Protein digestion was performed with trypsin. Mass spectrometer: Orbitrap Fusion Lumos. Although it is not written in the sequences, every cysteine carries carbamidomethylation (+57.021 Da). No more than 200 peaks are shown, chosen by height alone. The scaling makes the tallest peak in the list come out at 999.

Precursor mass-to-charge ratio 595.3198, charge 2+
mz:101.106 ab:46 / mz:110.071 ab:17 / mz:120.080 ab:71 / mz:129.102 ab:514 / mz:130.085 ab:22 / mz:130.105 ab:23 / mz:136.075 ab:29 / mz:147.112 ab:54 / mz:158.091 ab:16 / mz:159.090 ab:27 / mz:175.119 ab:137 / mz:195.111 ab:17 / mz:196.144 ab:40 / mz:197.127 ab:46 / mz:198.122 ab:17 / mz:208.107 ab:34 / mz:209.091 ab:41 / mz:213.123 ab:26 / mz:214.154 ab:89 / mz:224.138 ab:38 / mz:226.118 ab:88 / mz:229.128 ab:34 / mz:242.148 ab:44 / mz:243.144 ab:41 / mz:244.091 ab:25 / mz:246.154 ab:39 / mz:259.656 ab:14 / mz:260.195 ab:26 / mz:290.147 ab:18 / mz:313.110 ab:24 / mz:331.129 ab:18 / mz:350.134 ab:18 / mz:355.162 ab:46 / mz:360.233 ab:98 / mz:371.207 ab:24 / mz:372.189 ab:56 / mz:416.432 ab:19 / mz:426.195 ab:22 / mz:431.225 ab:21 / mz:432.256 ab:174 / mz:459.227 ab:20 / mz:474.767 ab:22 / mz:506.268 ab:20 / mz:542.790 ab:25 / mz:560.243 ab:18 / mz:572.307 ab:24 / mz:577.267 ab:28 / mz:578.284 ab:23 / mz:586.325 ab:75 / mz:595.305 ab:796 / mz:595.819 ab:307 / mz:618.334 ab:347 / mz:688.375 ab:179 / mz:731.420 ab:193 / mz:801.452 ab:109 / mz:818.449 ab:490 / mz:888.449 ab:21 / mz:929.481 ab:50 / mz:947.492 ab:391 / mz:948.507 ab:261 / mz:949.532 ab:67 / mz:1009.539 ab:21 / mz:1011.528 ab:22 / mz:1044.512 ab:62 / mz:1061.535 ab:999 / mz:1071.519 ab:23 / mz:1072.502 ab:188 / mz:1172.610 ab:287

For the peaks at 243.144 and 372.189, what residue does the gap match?
For a gap of 129.045, the match is glutamate (E), with residue mass 129.043.

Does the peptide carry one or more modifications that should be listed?
No reportable modification.

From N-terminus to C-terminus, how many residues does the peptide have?
10 amino acid residues.

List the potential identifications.
KNESLWSVAR
Reliability: 99%
Alternative assignments: -

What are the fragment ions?
101.106 a1, 158.091 y1-NH3, 159.090 imm(W), 175.119 y1, 226.118 b2-NH3, 229.128 y2-NH3, 243.144 b2, 244.091 int. NE, 246.154 y2, 355.162 b3-NH3, 372.189 b3, 432.256 y4, 572.307 b5, 618.334 y5, 731.420 y6, 818.449 y7, 929.481 y8-H2O, 947.492 y8, 1044.512 y9-NH3, 1061.535 y9

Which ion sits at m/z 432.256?
What appears at m/z 432.256 is y4, namely the last 4 residues (SVAR), charge 1+.